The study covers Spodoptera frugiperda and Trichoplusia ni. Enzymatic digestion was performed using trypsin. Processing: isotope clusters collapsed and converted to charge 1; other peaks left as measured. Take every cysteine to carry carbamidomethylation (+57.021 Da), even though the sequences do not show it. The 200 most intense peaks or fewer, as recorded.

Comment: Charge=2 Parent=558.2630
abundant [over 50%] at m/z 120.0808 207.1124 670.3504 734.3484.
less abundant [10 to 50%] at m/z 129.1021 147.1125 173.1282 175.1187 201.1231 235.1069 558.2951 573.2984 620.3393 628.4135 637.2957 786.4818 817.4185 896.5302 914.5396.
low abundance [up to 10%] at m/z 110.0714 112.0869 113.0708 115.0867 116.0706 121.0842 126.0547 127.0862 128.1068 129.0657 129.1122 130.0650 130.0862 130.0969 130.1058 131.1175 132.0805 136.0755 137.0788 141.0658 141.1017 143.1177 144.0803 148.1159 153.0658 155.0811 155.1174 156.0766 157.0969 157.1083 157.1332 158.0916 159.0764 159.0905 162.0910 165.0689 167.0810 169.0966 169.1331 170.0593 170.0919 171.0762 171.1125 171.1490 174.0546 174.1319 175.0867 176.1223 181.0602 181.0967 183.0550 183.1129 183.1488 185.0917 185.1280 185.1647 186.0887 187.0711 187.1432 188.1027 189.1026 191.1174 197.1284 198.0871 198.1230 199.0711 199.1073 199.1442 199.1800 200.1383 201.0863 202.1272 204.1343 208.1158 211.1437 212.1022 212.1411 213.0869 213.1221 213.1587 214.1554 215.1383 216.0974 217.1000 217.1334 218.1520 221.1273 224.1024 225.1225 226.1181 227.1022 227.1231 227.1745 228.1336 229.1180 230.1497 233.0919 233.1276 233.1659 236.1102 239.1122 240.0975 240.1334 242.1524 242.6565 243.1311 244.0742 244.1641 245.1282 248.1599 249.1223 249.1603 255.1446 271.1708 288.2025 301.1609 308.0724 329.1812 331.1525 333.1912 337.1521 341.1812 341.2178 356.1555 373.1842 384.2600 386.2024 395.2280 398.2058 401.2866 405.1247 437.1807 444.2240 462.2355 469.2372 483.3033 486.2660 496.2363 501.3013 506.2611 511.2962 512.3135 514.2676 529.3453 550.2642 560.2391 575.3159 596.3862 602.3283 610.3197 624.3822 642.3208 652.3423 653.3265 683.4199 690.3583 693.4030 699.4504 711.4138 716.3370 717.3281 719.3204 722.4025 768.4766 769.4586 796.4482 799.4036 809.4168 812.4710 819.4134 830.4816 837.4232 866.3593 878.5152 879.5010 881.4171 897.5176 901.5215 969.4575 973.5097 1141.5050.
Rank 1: SFFPSIM(+15.99)DR (prob. 99%)
Modified residues: oxidation on M7
Molecular formula: C50H74N12O15S
Precursor error: -0.3 ppm
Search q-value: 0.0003
Precursor neutral mass: 1114.511 Da
Identified fragments: 120.0808: immonium F | 207.1124: a2 | 670.3504: y6-CH4SO | 734.3484: y6 | 235.1069: b2 | 175.1187: y1 | 637.2957: y5 | 573.2984: y5-CH4SO | 817.4185: y7-CH4SO | 208.1158: a2 isotope | 121.0842: immonium F isotope | 881.4171: y7 | 373.1842: y3-CH4SO | 550.2642: y4 | 236.1102: b2 isotope | 486.2660: y4-CH4SO | 437.1807: y3 | 158.0916: y1-NH3 | 716.3370: y6-H2O | 112.0869: immonium R-NH3 | 176.1223: y1 isotope | 717.3281: y6-NH3 | 560.2391: internal-PSIM(+15.99)D | 157.1083: y1-H2O | 129.1122: immonium R